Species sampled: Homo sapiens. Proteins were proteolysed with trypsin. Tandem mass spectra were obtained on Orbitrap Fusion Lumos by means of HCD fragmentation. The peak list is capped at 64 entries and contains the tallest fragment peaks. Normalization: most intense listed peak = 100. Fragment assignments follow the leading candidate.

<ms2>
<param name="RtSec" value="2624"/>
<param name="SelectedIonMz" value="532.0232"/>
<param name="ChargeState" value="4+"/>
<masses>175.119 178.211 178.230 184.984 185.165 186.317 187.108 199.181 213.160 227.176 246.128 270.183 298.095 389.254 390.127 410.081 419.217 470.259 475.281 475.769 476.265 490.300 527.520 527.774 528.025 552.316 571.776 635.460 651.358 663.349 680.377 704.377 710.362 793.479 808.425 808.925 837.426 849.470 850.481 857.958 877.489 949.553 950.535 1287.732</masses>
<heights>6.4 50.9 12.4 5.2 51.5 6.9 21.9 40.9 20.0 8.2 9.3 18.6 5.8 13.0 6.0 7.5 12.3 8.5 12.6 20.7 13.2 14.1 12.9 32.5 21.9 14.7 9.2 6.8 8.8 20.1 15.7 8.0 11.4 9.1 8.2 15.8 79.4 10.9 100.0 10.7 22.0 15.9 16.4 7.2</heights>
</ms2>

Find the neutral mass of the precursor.
Computed: 2124.064 Da. Method: (m/z − 1.00728) × 4.

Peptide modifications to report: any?
Yes, this peptide carries carbamidomethylation on C2 and a diglycine remnant of ubiquitin on K10.

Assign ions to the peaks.
y1 +R 175.119 | y3 +TI 389.254 | y4 +T 490.300 | y12^2 808.425 | y13^2 +V 857.958 | y15^3 +C(cam)L 663.349 | b2 +HC(cam) 298.095 | b9^2 571.776 | precursor-H2O^4 527.520 | precursor-NH3^4 527.774 | precursor-NH3^4 iso1 528.025 | y12^2 iso1 808.925

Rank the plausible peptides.
HC(cam)LVTYRPDK(gg)NHTTIR
ID confidence: 99%
Could also be: -